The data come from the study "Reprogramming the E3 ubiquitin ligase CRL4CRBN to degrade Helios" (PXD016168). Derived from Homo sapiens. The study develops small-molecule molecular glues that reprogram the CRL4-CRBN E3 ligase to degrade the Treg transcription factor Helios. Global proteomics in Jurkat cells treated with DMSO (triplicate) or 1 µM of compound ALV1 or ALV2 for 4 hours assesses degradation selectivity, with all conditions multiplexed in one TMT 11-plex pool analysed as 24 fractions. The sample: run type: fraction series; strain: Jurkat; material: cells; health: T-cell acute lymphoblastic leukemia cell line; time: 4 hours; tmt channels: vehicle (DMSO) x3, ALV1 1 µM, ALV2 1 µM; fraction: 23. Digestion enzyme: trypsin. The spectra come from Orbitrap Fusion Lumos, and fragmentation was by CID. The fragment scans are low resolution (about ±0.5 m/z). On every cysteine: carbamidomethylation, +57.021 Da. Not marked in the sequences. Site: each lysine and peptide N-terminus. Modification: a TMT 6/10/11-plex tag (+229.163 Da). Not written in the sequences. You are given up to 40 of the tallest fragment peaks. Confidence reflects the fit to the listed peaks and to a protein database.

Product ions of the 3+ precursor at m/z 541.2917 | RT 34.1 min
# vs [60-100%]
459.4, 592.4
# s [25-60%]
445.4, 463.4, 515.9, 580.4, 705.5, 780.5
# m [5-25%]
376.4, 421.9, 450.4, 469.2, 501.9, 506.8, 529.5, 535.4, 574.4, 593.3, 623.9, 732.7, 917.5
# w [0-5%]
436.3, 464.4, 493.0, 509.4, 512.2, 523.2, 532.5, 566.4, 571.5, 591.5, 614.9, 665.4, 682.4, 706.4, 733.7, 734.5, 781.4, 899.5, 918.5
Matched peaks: 376.4 = y1; 421.9 = y5++; 445.4 = y2-H2O; 450.4 = b6-H2O++; 459.4 = b6++; 463.4 = y2; 464.4 = y2 13C; 515.9 = b7++; 535.4 = precursor-H2O+++; 566.4 = y8++; 574.4 = y3-H2O; 580.4 = b8++; 592.4 = y3; 593.3 = y3 13C; 665.4 = b4; 705.5 = y4; 706.4 = y4 13C; 780.5 = b5; 781.4 = b5 13C; 899.5 = b6-H2O; 917.5 = b6; 918.5 = b6 13C
Call: FNSSDHIESK
P(correct): 0.99
Modifications: only the fixed ones
Formula: C65[13C]8H114N16[15N]2O23
Precursor mass error: +1.2 ppm
Cleavages seen: 7 of 9
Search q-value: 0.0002
Source protein: H/ACA ribonucleoprotein complex non-core subunit NAF1 (NAF1, Q96HR8)
Residues: 256-265
Order not fixed by the main ion series: F1-N2